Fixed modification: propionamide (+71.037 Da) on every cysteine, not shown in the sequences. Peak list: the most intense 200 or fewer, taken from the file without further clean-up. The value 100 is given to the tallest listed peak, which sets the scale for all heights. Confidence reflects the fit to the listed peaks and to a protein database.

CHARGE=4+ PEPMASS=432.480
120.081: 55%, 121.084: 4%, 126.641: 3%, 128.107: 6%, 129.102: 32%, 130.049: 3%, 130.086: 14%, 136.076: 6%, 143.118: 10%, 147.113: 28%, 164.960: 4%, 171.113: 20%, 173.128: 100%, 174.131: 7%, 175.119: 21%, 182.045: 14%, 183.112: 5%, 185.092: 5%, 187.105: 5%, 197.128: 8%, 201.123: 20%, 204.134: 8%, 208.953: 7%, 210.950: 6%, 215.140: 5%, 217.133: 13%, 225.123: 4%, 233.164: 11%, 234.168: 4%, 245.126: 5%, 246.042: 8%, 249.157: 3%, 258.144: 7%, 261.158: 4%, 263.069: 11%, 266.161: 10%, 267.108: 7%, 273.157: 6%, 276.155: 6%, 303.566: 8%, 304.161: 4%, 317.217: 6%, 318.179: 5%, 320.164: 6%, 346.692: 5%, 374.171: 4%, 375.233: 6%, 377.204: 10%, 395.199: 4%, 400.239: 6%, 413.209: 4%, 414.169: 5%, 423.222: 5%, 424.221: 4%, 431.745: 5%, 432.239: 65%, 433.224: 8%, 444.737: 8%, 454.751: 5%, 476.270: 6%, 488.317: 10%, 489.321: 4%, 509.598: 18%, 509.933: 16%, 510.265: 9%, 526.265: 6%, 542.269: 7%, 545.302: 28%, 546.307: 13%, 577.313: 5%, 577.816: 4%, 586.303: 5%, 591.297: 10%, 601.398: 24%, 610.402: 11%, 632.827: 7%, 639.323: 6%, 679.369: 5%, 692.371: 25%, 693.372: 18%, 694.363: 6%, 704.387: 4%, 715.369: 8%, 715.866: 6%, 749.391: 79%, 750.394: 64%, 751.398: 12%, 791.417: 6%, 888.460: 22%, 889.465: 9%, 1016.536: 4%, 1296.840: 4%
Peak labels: 147.113 (y1 +K), 276.155 (y2 +E), 377.204 (y3 +T), 476.270 (y4 +V), 591.297 (y5 +D), 704.387 (y6 +I), 791.417 (y7 +S), 888.460 (y8 +P), 444.737 (y8²⁺), 577.313 (y10²⁺ +HK), 715.369 (y12²⁺ +FE), 509.598 (y13³⁺ +P), 201.123 (b2 +TV), 129.102 (y1-H2O), 130.086 (y1-NH3), 258.144 (y2-H2O), 632.827 (y11-H2O²⁺), 183.112 (b2-H2O), 173.128 (a2), 374.171 (int PFE), 542.269 (int FEHK), 639.323 (int PFEHK), 120.081 (imm. F), 121.084 (imm. F 13C), 174.131 (a2 13C), 509.933 (y13³⁺ 13C), 510.265 (y13³⁺ 13C2), 577.816 (y10²⁺ 13C), 715.866 (y12²⁺ 13C), 889.465 (y8 13C)
Likeliest peptide: TVPFEHKPSIDVTEK (0.99)
Chemical formula: C78H123N19O25 | Calculated monoisotopic mass: 1725.8938 Da | Matched intensity: 39% | From protein: Angiotensin-converting enzyme 2 (ACE2, Q58DD0) | Location: 281-295 | Organism: Bos taurus | Measured neutral mass: 1725.891 Da | Peptide ends: one end was not made by the enzyme | Stretches of unproven order: T1-V2, F4-E5, H6-K7

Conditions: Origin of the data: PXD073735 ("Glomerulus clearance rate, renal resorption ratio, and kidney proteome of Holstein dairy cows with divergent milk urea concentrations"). This sample is of Bos taurus origin. Digestion enzyme: trypsin. What were the spectra measured on? Q Exactive HF.